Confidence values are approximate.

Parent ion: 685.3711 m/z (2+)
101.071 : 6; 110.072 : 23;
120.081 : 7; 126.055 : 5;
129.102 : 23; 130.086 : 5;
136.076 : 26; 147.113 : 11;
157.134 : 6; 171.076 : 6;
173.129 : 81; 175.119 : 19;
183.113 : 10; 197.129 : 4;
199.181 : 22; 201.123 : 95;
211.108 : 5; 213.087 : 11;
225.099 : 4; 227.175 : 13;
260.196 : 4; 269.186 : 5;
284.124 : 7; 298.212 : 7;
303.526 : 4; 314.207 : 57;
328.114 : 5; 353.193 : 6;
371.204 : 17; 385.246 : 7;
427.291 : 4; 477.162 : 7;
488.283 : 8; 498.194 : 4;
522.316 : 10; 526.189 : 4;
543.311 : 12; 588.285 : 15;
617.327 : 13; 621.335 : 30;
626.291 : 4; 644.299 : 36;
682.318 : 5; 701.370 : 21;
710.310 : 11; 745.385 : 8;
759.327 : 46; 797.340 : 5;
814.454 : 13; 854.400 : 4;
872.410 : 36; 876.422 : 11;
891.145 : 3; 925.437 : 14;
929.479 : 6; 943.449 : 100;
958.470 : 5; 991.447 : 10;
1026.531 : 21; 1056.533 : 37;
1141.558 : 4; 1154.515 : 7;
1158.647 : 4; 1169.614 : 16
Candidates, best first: {"SILIAIDGSEHSK": "99%"}
Modified residues: none; Theoretical neutral mass: 1368.7249 Da; Matched intensity: 65%; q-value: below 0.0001; From protein: Smp_200240 (G4V5S1)
Ion assignments: 110.072: H immonium, 129.102: y1-H2O, 130.086: y1-NH3, 147.113: y1, 173.129: a2, 183.113: b2-H2O, 199.181: internal-IL-CO, 201.123: b2, 225.099: internal-HS, 227.175: internal-IL, 298.212: internal-LIA, 314.207: b3, 353.193: y3-H2O, 371.204: y3, 427.291: b4, 626.291: y6-H2O, 644.299: y6, 759.327: y7, 854.400: y8-H2O, 872.410: y8, 925.437: y9-H2O, 943.449: y9, 1056.533: y10, 1169.614: y11
Probably co-isolated: QSYDMQELAER/2 at m/z 685.31, with 175.119: y1, 488.283: y4, 617.327: y5, 745.385: y6, 876.422: y7, 991.447: y8, 1154.515: y9

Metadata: Origin (species): Schistosoma mansoni. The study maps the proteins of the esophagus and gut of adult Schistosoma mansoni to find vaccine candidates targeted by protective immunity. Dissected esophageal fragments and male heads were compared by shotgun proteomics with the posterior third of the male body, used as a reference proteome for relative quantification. Recorded for this sample: material: esophageal fragment; time: adult, 45 days after mouse infection. Protease for the digest: trypsin.